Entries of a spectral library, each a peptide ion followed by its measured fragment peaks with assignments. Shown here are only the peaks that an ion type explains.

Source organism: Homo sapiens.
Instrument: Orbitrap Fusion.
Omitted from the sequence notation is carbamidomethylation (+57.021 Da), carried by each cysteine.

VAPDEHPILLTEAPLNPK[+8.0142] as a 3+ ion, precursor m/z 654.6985
(143.118 66.70)[a2+] (171.114 41.91)[b2+] (231.099 12.25)[internal TE] (252.182 59.86)[y2+] (267.111 16.40)[internal EH] (288.686 27.48)[y5++] (325.190 42.91)[internal PLN] (349.199 14.99)[y3-NH3+] (366.226 31.63)[y3+] (576.366 100.00)[y5+]
(647.404 67.05)[y6+] (689.334 38.82)[internal PDEHPI] (776.448 37.94)[y7+] (877.498 65.10)[y8+] (896.499 25.81)[y16++] (990.580 27.43)[y9+] (1103.662 17.35)[y10+]
Assignment confidence: confident, 99%

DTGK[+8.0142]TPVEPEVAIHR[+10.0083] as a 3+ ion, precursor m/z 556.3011
(185.127 26.20)[y1+] (189.087 20.43)[a2+] (194.138 12.66)[internal GK[+8.0142]] (199.108 20.10)[internal TP] (201.124 17.44)[internal VE-CO] (227.103 32.81)[internal EP] (229.119 10.77)[internal VE] (251.152 9.73)[internal IH] (304.663 11.44)[b6++] (322.187 15.97)[y2+]
(326.172 15.65)[internal PVE] (416.241 40.62)[y7++] (435.273 21.37)[y3+] (506.310 53.61)[y4+] (511.263 22.58)[b5+] (578.824 9.25)[y10++] (605.381 69.38)[y5+] (608.316 10.49)[b6+] (689.376 10.81)[b7-H2O+] (707.388 18.60)[b7+]
(734.426 35.82)[y6+] (818.421 15.87)[b8-H2O+] (831.477 100.00)[y7+] (836.431 31.54)[b8+] (960.527 12.68)[y8+]
Assignment confidence: confident, 99%

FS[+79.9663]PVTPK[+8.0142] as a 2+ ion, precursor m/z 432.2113
(120.081 100.00)[imm F] (137.116 10.39)[y1-H2O+] (155.127 9.25)[y1+] (217.098 9.59)[b2-H3PO4+] (252.181 37.38)[y2+] (353.229 12.57)[y3+] (549.353 9.63)[y5+]
Assignment confidence: confident, 99%